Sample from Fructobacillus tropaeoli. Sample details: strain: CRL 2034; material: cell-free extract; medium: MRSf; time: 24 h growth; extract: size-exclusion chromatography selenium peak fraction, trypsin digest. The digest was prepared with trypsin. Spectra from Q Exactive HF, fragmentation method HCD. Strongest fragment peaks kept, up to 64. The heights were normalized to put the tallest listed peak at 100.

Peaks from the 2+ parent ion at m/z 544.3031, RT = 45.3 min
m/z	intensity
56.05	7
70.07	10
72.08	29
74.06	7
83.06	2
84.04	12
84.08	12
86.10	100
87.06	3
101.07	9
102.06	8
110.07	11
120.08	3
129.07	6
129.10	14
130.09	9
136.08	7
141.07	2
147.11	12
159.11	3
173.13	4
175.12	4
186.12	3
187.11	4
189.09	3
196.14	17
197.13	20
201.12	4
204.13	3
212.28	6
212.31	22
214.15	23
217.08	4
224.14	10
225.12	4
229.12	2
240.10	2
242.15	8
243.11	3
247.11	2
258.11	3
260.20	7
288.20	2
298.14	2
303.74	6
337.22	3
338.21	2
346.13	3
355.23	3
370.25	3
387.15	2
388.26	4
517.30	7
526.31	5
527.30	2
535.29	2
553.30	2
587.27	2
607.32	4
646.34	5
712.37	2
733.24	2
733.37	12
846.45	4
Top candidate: QLLSEEQLK, probability 99%
PTMs: none
Calculated monoisotopic mass: 1086.5921 Da
Precursor mass error: -0.4 ppm
Backbone bonds with an ion: 7 of 8
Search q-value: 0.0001
Protein: Tyrosine--tRNA ligase (tyrS, A0A3F3HG44)
Protein's organism: Fructobacillus tropaeoli
Neutral mass: 1086.592 Da
Order not fixed by the main ion series: Q1-L2
Fragment annotation: {"E-H2O immonium": 84.04, "K-NH3 immonium": 84.08, "L/I immonium": 86.10, "a1": 101.07, "E immonium": 102.06, "y1-H2O": 129.10, "y1-NH3": 130.09, "y1": 147.11, "int. LS-CO": 173.13, "int. SE-CO": 189.09, "int. LS": 201.12, "a2": 214.15, "int. SE": 217.08, "b2-H2O": 224.14, "b2-NH3": 225.12, "int. EQ-H2O": 240.10, "b2": 242.15, "int. EQ": 258.11, "y2": 260.20, "b3-H2O": 337.22, "b3-NH3": 338.21, "int. SEE": 346.13, "b3": 355.23, "y3-H2O": 370.25, "int. EEQ": 387.15, "y3": 388.26, "y4": 517.30, "p-H2O++": 535.29, "b5-H2O": 553.30, "y5": 646.34, "y6": 733.37, "y7": 846.45}